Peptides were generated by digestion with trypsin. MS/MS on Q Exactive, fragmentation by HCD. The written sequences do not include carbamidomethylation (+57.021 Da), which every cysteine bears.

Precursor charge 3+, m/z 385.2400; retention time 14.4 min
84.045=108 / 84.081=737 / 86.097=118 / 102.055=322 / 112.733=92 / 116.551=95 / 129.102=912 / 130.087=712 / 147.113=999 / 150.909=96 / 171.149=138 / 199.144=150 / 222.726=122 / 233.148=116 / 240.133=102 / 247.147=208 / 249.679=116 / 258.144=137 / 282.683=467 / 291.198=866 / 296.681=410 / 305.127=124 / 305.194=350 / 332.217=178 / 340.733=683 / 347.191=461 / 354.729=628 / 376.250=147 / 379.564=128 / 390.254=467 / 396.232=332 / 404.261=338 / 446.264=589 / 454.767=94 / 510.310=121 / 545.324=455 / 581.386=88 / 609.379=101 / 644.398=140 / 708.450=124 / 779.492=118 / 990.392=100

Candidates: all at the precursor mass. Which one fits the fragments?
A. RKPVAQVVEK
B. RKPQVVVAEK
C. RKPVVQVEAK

(B)

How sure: 0.99
Peak identities: imm E-H2O at 84.045, imm K-NH3 at 84.081, imm E at 102.055, y1-H2O at 129.102, y1-NH3 at 130.087, y1 at 147.113, internal VV-CO at 171.149, internal VV at 199.144, b4-NH3 2+ at 247.147, y2-H2O at 258.144, b5-NH3 2+ at 296.681, b5 2+ at 305.194, y3 at 347.191, b6 2+ at 354.729, precursor-NH3 3+ at 379.564, b7 2+ at 404.261, y4 at 446.264, b4 at 510.310, y5 at 545.324, a5 at 581.386, b5 at 609.379, y6 at 644.398, b6 at 708.450